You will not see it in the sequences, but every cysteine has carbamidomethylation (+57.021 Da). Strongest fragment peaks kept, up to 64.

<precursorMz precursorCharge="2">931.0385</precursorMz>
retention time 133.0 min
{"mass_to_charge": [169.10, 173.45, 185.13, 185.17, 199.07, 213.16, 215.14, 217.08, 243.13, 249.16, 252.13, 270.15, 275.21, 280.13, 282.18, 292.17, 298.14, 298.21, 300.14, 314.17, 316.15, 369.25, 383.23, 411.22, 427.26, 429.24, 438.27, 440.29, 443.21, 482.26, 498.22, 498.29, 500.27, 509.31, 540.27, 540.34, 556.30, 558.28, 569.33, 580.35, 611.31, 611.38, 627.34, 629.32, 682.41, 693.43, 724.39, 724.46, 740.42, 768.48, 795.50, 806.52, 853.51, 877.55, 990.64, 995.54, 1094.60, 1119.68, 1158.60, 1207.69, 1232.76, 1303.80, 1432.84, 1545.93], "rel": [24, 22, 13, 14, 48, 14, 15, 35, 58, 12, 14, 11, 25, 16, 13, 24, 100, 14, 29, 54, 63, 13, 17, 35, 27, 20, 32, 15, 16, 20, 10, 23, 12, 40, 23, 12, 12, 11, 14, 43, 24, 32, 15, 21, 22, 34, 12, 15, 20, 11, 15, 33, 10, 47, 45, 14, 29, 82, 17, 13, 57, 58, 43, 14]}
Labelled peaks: 275.21 = y2, 438.27 = y3, 509.31 = y4, 580.35 = y5, 693.43 = y6, 806.52 = y7, 877.55 = y8, 990.64 = y9, 1119.68 = y10, 1232.76 = y11, 1303.80 = y12, 1432.84 = y13, 1545.93 = y14, 217.08 = b2, 316.15 = b3, 429.24 = b4, 558.28 = b5, 629.32 = b6, 199.07 = b2-18, 298.14 = b3-18, 411.22 = b4-18, 540.27 = b5-18, 611.31 = b6-18, 724.39 = b7-18, 185.13 = internal AI, 185.17 = internal VL-28, 213.16 = internal VL, 215.14 = internal LE-28, 243.13 = internal LE, 292.17 = internal YK, 298.21 = internal LAL, 314.17 = internal LEA, 369.25 = internal ALLA, 427.26 = internal LEAI, 443.21 = internal EAIE
Match: ESVLEAIELALLAAYKK (secure, 99%)
Precursor mass error: +0.9 ppm
Intensity explained: 71%
Cleavages seen: 14 of 16
From protein: Transcription termination/antitermination protein NusA (nusA, D5RDJ3)
Observed mass: 1860.062 Da

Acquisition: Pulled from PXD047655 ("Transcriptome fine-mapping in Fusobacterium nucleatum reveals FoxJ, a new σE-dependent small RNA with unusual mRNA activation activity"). Biological source: Fusobacterium nucleatum subsp. nucleatum ATCC 23726. Experimental condition: strain: ATCC 23726; material: cells; genome: NZ_CP028109.1. Cleavage enzyme: trypsin. Spectra from Orbitrap Fusion, fragmentation method HCD.